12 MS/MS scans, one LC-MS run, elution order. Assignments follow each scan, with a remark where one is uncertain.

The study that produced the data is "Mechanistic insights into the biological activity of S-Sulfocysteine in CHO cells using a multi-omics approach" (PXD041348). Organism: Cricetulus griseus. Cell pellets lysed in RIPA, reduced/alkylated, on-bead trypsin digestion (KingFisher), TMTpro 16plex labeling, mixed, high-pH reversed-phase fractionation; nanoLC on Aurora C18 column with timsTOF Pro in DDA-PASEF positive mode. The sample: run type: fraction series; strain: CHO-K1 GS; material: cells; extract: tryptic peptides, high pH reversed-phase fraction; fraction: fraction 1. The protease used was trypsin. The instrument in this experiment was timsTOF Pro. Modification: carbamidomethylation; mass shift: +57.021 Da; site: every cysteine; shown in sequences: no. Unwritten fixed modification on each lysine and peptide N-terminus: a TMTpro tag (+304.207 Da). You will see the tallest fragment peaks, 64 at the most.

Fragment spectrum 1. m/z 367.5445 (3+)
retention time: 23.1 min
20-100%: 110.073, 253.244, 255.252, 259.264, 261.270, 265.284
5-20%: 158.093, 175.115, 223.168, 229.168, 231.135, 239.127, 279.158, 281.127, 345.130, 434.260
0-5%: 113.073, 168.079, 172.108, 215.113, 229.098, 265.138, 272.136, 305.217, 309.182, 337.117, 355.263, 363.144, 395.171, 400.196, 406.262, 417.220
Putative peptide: ELHQGGR, probability 85%; another sequence or form, probability 15%
Calculated monoisotopic mass: 1099.6059 Da
Precursor error: +5.2 ppm
Cleavages seen: 2 of 6
Peak identities:
  110.07 imm. H
  158.09 y1-NH3
  215.11 y2-NH3
  272.14 y3-NH3
  305.22 whole tag
  400.20 y4-NH3
  406.26 a1
  417.22 y4
  434.26 b1

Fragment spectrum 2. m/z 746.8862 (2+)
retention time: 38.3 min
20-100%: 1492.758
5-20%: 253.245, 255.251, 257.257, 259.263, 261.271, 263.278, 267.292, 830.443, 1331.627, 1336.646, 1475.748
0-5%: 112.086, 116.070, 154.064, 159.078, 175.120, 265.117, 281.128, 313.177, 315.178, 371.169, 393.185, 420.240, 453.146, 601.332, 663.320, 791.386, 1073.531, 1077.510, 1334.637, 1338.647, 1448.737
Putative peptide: DQDQTGQLQR, probability 90%
Calculated monoisotopic mass: 1491.7602 Da
Precursor error: -1.6 ppm
Cleavages seen: 6 of 9
Peak identities:
  112.09 imm. R-NH3
  175.12 y1
  420.24 b1
  601.33 y5
  663.32 b3
  791.39 b4
  830.44 y7
  1073.53 y9
  1077.51 b7
  1492.76 parent

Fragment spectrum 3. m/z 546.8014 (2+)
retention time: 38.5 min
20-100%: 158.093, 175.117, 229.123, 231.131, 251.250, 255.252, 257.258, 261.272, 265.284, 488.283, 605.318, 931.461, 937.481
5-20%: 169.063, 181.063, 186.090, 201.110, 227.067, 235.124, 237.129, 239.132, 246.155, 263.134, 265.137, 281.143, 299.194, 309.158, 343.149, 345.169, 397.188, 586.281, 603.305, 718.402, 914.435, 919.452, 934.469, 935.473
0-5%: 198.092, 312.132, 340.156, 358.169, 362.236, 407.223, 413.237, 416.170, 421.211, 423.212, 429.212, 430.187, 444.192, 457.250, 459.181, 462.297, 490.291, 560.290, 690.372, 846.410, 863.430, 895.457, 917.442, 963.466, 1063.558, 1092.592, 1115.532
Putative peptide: GQDLEAR, probability 98%
Calculated monoisotopic mass: 1091.5896 Da
Precursor error: -1.2 ppm
Cleavages seen: 6 of 6
Peak identities:
  158.09 y1-NH3
  175.12 y1
  246.16 y2
  358.17 y3-NH3
  362.24 b1
  462.30 a2
  488.28 y4
  490.29 b2
  586.28 y5-NH3
  603.31 y5
  605.32 b3
  718.40 b4
  1092.59 parent

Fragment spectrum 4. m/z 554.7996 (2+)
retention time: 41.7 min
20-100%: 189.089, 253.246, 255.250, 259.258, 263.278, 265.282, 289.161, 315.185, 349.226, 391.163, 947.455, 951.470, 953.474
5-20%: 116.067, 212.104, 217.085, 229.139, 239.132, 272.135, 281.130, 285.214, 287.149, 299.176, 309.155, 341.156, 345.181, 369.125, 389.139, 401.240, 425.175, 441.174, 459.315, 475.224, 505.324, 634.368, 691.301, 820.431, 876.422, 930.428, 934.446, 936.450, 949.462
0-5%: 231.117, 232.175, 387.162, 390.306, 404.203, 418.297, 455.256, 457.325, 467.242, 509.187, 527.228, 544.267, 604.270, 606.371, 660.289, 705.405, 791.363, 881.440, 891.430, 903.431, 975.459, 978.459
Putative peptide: LSEADNR, probability 90%
Calculated monoisotopic mass: 1107.5845 Da
Precursor error: +0.1 ppm
Cleavages seen: 5 of 6
Peak identities:
  272.14 y2-NH3
  289.16 y2
  387.16 y3-NH3
  390.31 a1
  418.30 b1
  475.22 y4
  505.32 b2
  604.27 y5
  606.37 a3
  634.37 b3
  691.30 y6
  705.41 b4
  820.43 b5

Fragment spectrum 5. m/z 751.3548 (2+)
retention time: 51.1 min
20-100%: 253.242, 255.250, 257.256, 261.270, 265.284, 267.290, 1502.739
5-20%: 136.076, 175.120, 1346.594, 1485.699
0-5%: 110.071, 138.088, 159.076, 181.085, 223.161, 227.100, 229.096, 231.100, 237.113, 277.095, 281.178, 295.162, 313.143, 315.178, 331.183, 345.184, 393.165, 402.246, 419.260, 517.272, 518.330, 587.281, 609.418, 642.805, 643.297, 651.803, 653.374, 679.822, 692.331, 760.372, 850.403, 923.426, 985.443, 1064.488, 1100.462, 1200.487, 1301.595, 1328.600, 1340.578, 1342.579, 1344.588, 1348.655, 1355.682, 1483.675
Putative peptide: NCYQDDINR, probability 90%
Calculated monoisotopic mass: 1500.6952 Da
Precursor error: -0.1 ppm
Cleavages seen: 6 of 8
Peak identities:
  136.08 imm. Y
  175.12 y1
  402.25 y3
  419.26 b1
  517.27 y4
  760.37 y6
  923.43 y7
  985.44 b5
  1100.46 b6

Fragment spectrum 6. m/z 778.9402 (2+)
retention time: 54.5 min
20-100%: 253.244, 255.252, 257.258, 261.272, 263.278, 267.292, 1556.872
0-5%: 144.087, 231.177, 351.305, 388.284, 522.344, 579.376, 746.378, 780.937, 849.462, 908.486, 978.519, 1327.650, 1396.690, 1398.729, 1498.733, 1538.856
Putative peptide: GSTVEAEQK, probability 90%
Calculated monoisotopic mass: 1555.8703 Da
Precursor error: -2.8 ppm
Cleavages seen: 3 of 8
Peak identities:
  579.38 y2
  849.46 b6
  908.49 y5
  978.52 b7
  1556.87 parent

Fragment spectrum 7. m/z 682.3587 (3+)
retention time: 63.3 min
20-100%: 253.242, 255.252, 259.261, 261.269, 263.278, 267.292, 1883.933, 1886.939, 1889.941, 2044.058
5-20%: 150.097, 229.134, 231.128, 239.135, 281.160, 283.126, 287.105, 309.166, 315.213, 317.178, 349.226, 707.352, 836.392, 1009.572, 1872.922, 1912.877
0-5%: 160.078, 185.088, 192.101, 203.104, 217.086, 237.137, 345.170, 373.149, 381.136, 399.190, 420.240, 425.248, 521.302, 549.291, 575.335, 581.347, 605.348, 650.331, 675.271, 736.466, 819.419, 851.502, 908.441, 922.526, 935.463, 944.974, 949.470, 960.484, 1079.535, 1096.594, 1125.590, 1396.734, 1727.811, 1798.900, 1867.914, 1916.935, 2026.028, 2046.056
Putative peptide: DETGELSSADEKR, probability 90%
Calculated monoisotopic mass: 2044.0570 Da
Precursor error: -1.3 ppm
Cleavages seen: 10 of 12
Peak identities:
  420.24 b1
  549.29 b2
  605.35 y8^2
  650.33 b3
  707.35 b4
  736.47 y3
  836.39 b5
  851.50 y4
  922.53 y5
  949.47 b6
  1009.57 y6
  1096.59 y7

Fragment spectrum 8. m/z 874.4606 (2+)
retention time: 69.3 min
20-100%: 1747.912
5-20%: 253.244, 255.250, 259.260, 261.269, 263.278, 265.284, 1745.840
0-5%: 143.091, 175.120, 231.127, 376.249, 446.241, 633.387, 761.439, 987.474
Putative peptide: AVASQPESIDAAER, probability 90%
Calculated monoisotopic mass: 1746.9073 Da
Precursor error: -0.4 ppm
Cleavages seen: 5 of 13
Peak identities:
  175.12 y1
  376.25 b1
  446.24 y4
  633.39 b4
  761.44 b5
  987.47 y9
  1747.91 parent

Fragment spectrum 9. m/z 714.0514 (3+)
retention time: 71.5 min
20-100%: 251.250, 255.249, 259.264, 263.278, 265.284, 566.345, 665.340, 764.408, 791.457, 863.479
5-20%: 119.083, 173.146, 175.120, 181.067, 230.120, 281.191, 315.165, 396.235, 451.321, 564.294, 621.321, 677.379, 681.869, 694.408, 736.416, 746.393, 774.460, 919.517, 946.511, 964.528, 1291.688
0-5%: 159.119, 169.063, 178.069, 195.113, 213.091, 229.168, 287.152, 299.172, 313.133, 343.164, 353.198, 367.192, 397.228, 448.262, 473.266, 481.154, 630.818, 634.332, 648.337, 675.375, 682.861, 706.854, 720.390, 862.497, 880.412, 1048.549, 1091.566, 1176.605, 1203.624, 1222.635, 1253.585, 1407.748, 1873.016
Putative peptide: SGDTVVTQEGAPQDK, probability 99%
Calculated monoisotopic mass: 2139.1305 Da
Precursor error: +0.9 ppm
Cleavages seen: 12 of 14
Peak identities:
  396.24 y4^2
  451.32 y1
  564.29 b3
  566.35 y2
  630.82 y9-NH3^2
  665.34 b4
  677.38 y3-NH3
  694.41 y3
  736.42 a5
  746.39 b5-H2O
  764.41 b5
  791.46 y4
  862.50 y5
  863.48 b6
  919.52 y6
  946.51 b7-H2O
  964.53 b7
  1048.55 y7
  1176.61 y8
  1203.62 b9-H2O

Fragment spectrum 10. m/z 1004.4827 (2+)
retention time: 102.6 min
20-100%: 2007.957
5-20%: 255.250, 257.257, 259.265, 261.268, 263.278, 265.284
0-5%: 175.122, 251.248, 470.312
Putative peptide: SWCPDCVEAEPVVR, probability 60%; another sequence or form, probability 40%
Peak identities:
  175.12 y1
  470.31 y4
  2007.96 parent

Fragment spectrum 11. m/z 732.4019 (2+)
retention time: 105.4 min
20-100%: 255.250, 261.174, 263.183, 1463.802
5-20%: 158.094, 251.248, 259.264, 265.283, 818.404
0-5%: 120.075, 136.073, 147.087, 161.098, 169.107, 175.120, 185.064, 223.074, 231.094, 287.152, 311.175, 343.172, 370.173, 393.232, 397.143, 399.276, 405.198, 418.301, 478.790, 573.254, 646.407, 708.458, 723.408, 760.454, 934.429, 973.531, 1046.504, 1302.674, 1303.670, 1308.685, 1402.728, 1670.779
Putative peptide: ILDNITEEGR, probability 90%
Calculated monoisotopic mass: 1462.7952 Da
Precursor error: -4.1 ppm
Cleavages seen: 4 of 9
Peak identities:
  158.09 y1-NH3
  175.12 y1
  343.17 y3-H2O
  418.30 b1
  573.25 y5-H2O
  646.41 b3
  723.41 parent-H2O^2
  760.45 b4
  818.40 y7
  1046.50 y9
  1463.80 parent

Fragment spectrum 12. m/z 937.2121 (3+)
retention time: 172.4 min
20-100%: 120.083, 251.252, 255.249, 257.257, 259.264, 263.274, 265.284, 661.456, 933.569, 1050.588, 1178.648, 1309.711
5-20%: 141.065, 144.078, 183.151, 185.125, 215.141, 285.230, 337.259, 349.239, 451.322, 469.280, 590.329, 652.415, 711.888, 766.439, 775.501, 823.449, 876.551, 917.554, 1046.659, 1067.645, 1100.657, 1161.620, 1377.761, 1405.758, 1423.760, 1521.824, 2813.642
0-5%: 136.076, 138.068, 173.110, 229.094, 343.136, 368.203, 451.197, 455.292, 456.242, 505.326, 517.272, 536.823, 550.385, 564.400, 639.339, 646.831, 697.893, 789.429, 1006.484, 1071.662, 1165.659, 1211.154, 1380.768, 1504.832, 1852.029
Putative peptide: TVFNGLNQMIVIELGTNPLK, probability 99%
Calculated monoisotopic mass: 2808.6069 Da
Precursor error: +2.7 ppm
Cleavages seen: 14 of 19
Peak identities:
  120.08 imm. F
  451.32 y1
  505.33 b2
  564.40 y2
  661.46 y3
  766.44 b4
  775.50 y4
  823.45 b5
  876.55 y5
  933.57 y6
  1046.66 y7
  1050.59 b7
  1161.62 b8-NH3
  1178.65 b8
  1309.71 b9
  1405.76 b10-NH3
  1504.83 b11-NH3
  1521.82 b11